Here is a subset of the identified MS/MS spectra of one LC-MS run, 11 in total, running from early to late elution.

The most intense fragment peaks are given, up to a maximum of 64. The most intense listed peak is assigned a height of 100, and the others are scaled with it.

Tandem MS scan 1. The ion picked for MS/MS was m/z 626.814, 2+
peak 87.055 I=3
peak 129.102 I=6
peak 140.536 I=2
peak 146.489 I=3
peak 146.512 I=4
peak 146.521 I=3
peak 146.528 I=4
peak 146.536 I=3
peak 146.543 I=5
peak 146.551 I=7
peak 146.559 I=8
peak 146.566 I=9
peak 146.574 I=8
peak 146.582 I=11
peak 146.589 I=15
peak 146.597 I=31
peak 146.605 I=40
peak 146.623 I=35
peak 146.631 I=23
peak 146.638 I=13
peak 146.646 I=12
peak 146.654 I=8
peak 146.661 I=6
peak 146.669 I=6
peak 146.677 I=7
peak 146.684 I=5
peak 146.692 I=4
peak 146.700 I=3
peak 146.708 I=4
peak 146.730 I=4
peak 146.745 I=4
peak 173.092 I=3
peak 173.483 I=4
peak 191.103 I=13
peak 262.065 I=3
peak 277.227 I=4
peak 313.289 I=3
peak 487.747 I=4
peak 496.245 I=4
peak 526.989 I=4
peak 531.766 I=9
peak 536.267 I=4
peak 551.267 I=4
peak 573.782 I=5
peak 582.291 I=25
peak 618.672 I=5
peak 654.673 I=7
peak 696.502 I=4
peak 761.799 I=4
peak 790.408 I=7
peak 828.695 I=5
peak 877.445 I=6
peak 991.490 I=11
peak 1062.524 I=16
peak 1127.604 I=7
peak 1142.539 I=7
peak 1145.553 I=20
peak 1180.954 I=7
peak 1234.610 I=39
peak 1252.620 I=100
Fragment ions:
m/z 191.103: y2 +TA
m/z 790.408: b7
m/z 877.445: b8 +S
m/z 991.490: b9 +N
m/z 496.245: b9^2+
m/z 1062.524: b10 +A
m/z 531.766: b10^2+
m/z 582.291: b11^2+ +T
m/z 173.092: y2-18
m/z 1145.553: b11-18
m/z 573.782: b11-17^2+
m/z 1252.620: parent
m/z 87.055: immonium N
Possible identities:
  KLNTTTMSNATA (0.90)
Elemental formula: C50H89N15O20S
Calculated mass: 1251.6129 Da

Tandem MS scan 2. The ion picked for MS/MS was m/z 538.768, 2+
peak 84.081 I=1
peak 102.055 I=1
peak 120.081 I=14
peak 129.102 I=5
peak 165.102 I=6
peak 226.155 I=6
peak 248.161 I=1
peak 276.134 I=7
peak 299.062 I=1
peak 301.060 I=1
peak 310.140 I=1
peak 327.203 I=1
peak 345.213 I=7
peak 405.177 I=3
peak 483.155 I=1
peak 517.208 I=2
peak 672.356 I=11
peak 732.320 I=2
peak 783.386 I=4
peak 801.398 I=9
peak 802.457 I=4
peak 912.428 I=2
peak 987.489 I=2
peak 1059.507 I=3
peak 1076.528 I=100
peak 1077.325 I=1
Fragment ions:
m/z 248.161: y2 +KT
m/z 345.213: y3 +P
m/z 672.356: y6 +PTE
m/z 801.398: y7 +E
m/z 276.134: b2 +FQ
m/z 405.177: b3 +E
m/z 732.320: b6 +PTE
m/z 102.055: y1-18
m/z 327.203: y3-18
m/z 783.386: y7-18
m/z 912.428: y8-17
m/z 1076.528: parent
m/z 84.081: immonium K-17
m/z 120.081: immonium F
Possible identities:
  FQEPTEPKT (0.99)
Elemental formula: C48H73N11O17
Calculated mass: 1075.5186 Da

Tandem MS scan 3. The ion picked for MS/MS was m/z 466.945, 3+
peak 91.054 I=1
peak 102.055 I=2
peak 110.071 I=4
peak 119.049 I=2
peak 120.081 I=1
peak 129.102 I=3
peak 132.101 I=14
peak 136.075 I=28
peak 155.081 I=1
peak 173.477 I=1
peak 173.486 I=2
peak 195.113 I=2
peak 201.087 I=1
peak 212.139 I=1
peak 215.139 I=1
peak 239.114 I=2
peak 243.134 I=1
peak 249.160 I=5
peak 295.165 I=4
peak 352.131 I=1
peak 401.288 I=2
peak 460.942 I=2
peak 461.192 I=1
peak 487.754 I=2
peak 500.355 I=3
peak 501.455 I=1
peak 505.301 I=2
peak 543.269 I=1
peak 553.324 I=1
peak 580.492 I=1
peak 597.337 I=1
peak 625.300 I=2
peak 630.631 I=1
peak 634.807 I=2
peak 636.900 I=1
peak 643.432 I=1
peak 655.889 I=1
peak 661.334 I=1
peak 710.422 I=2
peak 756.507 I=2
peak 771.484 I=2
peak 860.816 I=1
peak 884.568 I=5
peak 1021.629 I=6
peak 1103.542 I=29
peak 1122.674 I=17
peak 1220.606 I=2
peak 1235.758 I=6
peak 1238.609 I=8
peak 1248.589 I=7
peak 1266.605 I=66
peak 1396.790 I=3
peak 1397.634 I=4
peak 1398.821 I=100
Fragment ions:
m/z 132.101: y1 +L
m/z 401.288: y3 +LR
m/z 500.355: y4 +V
m/z 756.507: y6 +QK
m/z 884.568: y7 +Q
m/z 1021.629: y8 +H
m/z 1122.674: y9 +T
m/z 1235.758: y10 +L
m/z 553.324: y9-17^2+
m/z 249.160: a2
m/z 460.942: parent-18^3+
m/z 1398.821: parent
m/z 110.071: immonium H
m/z 136.075: immonium Y
Possible identities:
  YLTHQQKVLRL (0.99)
Elemental formula: C64H107N19O16
Calculated mass: 1397.8143 Da

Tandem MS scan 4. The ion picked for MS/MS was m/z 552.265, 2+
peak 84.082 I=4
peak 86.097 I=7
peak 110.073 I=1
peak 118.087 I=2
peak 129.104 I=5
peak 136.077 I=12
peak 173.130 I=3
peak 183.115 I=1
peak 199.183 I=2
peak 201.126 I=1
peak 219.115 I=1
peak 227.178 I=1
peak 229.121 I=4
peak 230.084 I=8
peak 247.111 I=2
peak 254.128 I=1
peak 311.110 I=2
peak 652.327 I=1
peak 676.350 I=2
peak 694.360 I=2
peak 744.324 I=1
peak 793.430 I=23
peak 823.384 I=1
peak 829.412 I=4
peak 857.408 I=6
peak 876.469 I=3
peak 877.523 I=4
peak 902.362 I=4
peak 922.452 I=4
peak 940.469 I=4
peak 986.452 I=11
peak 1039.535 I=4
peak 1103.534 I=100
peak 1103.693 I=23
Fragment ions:
m/z 118.087: y1 +V
m/z 793.430: y7
m/z 940.469: y8 +M(+15.99)
m/z 311.110: b2 +YM(+15.99)
m/z 744.324: b6
m/z 857.408: b7 +I
m/z 986.452: b8 +E
m/z 229.121: y2-18
m/z 876.469: y8-64
m/z 922.452: y8-18
m/z 247.111: b2-64
m/z 829.412: a7
m/z 1103.534: parent
m/z 86.097: immonium L/I
m/z 136.077: immonium Y
Possible identities:
  YM(+15.99)GGRYIEV (0.99)
Elemental formula: C49H74N12O15S
Calculated mass: 1102.5117 Da

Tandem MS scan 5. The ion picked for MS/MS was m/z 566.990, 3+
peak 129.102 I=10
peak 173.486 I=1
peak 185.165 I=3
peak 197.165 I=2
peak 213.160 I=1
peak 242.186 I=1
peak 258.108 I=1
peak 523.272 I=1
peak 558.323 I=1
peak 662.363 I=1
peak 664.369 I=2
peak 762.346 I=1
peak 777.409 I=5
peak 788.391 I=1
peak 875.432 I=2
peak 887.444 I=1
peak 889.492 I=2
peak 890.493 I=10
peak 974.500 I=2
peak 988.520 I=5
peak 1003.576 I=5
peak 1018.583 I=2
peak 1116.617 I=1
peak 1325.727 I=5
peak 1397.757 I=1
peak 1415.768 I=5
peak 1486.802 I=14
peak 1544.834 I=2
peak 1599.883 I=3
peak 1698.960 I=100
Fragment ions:
m/z 988.520: y9
m/z 1116.617: y10 +K
m/z 1415.768: y13 +DAL
m/z 1486.802: y14 +A
m/z 1599.883: y15 +L
m/z 213.160: b2 +VL
m/z 1397.757: y13-18
m/z 185.165: a2
m/z 1698.960: parent
Possible identities:
  VLADALKSINNAEKRG (0.90)
Elemental formula: C72H127N23O24
Calculated mass: 1697.9424 Da

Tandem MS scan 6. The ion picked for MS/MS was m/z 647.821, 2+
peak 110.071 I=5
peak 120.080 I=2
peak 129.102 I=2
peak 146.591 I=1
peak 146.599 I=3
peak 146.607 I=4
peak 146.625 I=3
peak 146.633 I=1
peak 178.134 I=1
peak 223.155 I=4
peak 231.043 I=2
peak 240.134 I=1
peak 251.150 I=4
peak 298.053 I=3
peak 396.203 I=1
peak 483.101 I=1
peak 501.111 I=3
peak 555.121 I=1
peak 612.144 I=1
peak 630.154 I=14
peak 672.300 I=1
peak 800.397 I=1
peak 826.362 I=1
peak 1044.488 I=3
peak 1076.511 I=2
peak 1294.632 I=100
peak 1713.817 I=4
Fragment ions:
m/z 1044.488: y8
m/z 251.150: b2 +HL
m/z 672.300: b5 +YEE
m/z 800.397: b6 +K
m/z 1076.511: b8 +FE
m/z 396.203: b3-18
m/z 223.155: a2
m/z 1294.632: parent
m/z 110.071: immonium H
m/z 120.080: immonium F
Possible identities:
  HLYEEKFESI (0.90)
Elemental formula: C60H87N13O19
Calculated mass: 1293.6241 Da

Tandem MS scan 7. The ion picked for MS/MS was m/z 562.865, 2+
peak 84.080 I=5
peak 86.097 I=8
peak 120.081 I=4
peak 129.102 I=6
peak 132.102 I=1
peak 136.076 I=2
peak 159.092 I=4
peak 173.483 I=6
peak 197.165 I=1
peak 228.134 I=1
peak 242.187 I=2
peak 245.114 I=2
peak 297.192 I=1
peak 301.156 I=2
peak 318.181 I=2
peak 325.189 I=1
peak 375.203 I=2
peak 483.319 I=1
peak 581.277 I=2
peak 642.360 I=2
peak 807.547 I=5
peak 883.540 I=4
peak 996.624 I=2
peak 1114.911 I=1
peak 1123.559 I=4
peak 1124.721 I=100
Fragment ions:
m/z 132.102: y1 +I
m/z 318.181: y2 +W
m/z 642.360: y6
m/z 883.540: y8 +LK
m/z 996.624: y9 +I
m/z 242.187: b2 +KI
m/z 807.547: b8
m/z 1124.721: parent
m/z 84.080: immonium K-17
m/z 86.097: immonium L/I
m/z 159.092: immonium W
Possible identities:
  KILKPGGIWI (0.99)
Elemental formula: C56H93N13O11
Calculated mass: 1123.7118 Da

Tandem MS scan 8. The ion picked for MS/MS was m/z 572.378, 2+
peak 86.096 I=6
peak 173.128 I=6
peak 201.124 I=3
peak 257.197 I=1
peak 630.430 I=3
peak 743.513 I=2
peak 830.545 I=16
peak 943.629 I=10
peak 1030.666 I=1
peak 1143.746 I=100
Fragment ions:
m/z 630.430: y5
m/z 743.513: y6 +I
m/z 830.545: y7 +S
m/z 943.629: y8 +I
m/z 201.124: b2 +SL
m/z 173.128: a2
m/z 1143.746: parent
m/z 86.096: immonium L/I
Possible identities:
  SLISIKRLTL (0.90)
Elemental formula: C52H98N14O14
Calculated mass: 1142.7387 Da

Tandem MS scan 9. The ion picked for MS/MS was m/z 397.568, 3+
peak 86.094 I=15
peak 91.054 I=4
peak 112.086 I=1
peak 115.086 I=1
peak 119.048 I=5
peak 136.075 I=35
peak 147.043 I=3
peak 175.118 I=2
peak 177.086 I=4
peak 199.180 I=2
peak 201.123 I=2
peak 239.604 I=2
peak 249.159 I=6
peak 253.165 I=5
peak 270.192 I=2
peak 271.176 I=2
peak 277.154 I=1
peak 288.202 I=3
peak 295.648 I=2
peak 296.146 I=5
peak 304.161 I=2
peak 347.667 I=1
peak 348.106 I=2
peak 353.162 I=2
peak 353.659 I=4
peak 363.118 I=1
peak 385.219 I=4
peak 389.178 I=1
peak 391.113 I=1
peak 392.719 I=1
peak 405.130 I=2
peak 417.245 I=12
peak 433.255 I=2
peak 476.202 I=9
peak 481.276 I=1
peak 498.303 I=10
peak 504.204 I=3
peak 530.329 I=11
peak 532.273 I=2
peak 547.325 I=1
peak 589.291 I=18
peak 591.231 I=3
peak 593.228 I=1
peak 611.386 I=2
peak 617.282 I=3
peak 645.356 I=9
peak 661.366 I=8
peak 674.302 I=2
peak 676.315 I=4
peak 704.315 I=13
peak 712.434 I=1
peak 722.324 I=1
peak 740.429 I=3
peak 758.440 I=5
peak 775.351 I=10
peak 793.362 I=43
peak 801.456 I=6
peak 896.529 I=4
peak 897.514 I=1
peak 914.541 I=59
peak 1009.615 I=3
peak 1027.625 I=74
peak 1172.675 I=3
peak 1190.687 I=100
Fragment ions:
m/z 288.202: y2 +RL
m/z 417.245: y3 +E
m/z 530.329: y4 +L
m/z 645.356: y5 +D
m/z 758.440: y6 +I
m/z 914.541: y7 +R
m/z 1027.625: y8 +L
m/z 277.154: b2 +YL
m/z 433.255: b3 +R
m/z 661.366: b5 +ID
m/z 270.192: y2-18
m/z 271.176: y2-17
m/z 740.429: y6-18
m/z 896.529: y7-18
m/z 897.514: y7-17
m/z 1009.615: y8-18
m/z 249.159: a2
m/z 1190.687: parent
m/z 385.219: internal-RID
m/z 498.303: internal-LRID
m/z 86.094: immonium L/I
m/z 112.086: immonium R-17
m/z 136.075: immonium Y
Possible identities:
  YLRIDLERL (0.99)
Elemental formula: C54H91N15O15
Calculated mass: 1189.6819 Da

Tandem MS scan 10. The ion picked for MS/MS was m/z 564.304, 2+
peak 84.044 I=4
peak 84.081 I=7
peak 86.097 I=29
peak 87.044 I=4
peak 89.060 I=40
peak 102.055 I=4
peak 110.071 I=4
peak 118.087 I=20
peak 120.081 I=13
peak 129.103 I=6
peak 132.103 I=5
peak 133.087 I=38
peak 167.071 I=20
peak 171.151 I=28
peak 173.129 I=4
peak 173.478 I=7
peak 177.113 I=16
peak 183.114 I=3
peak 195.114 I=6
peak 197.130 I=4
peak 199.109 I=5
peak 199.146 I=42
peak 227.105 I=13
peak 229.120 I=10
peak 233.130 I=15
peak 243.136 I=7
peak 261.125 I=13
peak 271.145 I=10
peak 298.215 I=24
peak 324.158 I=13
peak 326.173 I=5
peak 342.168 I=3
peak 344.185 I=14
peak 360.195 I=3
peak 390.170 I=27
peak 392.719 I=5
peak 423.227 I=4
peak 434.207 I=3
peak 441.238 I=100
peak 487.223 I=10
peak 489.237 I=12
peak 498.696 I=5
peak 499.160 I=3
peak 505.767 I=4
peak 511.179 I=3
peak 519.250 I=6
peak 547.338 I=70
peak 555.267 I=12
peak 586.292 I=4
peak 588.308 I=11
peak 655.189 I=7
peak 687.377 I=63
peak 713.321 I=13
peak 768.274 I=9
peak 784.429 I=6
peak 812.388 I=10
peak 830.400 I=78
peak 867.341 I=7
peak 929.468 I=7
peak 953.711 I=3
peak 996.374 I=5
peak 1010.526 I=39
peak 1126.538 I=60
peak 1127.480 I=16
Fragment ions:
m/z 118.087: y1 +V
m/z 344.185: y3 +PE
m/z 441.238: y4 +P
m/z 830.400: y7 +PYE
m/z 929.468: y8 +V
m/z 199.146: b2 +VV
m/z 298.215: b3 +V
m/z 687.377: b6 +PYE
m/z 784.429: b7 +P
m/z 1010.526: b9 +PE
m/z 229.120: y2-18
m/z 326.173: y3-18
m/z 423.227: y4-18
m/z 812.388: y7-18
m/z 171.151: a2
m/z 195.114: internal-PP
m/z 197.130: internal-VP
m/z 199.109: internal-EP-28
m/z 227.105: internal-EP
m/z 233.130: internal-PY-28
m/z 261.125: internal-PY
m/z 324.158: internal-EPP
m/z 360.195: internal-VPY
m/z 390.170: internal-PYE
m/z 487.223: internal-PYEP
m/z 489.237: internal-VPYE
m/z 713.321: internal-PYEPPE
m/z 84.044: immonium E-18
m/z 102.055: immonium E
Possible identities:
  VVVPYEPPEV (0.99)
Elemental formula: C54H82N10O16
Calculated mass: 1126.5910 Da

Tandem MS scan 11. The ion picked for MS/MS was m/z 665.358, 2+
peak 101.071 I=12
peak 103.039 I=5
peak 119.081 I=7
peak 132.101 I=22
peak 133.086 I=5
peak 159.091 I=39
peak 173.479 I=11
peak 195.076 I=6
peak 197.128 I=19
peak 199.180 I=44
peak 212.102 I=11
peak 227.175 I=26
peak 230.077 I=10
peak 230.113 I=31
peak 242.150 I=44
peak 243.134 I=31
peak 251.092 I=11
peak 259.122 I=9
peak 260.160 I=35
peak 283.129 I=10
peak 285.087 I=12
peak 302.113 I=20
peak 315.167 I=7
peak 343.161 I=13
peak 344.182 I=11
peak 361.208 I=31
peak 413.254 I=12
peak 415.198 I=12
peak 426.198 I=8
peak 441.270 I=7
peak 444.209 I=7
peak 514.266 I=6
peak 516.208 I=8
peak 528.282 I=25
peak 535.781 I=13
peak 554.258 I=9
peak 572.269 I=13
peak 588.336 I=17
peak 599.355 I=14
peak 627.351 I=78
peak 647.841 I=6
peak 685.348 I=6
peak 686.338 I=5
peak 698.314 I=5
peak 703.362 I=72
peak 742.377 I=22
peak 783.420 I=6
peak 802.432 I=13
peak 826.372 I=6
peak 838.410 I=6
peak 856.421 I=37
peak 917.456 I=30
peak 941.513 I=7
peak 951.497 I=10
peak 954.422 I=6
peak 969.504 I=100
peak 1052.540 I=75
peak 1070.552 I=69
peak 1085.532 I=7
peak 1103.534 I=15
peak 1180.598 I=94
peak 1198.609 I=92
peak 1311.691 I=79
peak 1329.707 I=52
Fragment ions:
m/z 132.101: y1 +I
m/z 260.160: y2 +Q
m/z 361.208: y3 +T
m/z 588.336: y6 +GGL
m/z 703.362: y7 +D
m/z 802.432: y8 +V
m/z 917.456: y9 +D
m/z 1103.534: y10 +W
m/z 227.175: b2 +LL
m/z 413.254: b3 +W
m/z 528.282: b4 +D
m/z 627.351: b5 +V
m/z 742.377: b6 +D
m/z 856.421: b8 +GG
m/z 969.504: b9 +L
m/z 1070.552: b10 +T
m/z 1198.609: b11 +Q
m/z 242.150: y2-18
m/z 243.134: y2-17
m/z 344.182: y3-17
m/z 685.348: y7-18
m/z 686.338: y7-17
m/z 1085.532: y10-18
m/z 838.410: b8-18
m/z 951.497: b9-18
m/z 1052.540: b10-18
m/z 1180.598: b11-18
m/z 199.180: a2
m/z 599.355: a5
m/z 941.513: a9
m/z 1329.707: parent
m/z 212.102: internal-TQ-18
m/z 230.077: internal-DGG
m/z 230.113: internal-TQ
m/z 302.113: internal-WD
m/z 343.161: internal-DGGL
m/z 415.198: internal-LWD
m/z 514.266: internal-LWDV
m/z 516.208: internal-WDVD
m/z 101.071: immonium Q
m/z 159.091: immonium W
Possible identities:
  LLWDVDGGLTQI (0.99)
Elemental formula: C61H96N14O19
Calculated mass: 1328.6976 Da

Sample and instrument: The specimen is from Homo sapiens. Sample details: run type: fraction series; strain: SK-N-MC expressing HLA-A*02:01; material: cells; health: Ewing sarcoma; treatment: untreated; extract: HLA class I peptides (bb7.2 immunoprecipitation); fraction: 10. Sample preparation did not include digestion with a protease. Tandem mass spectra were obtained on Orbitrap Fusion.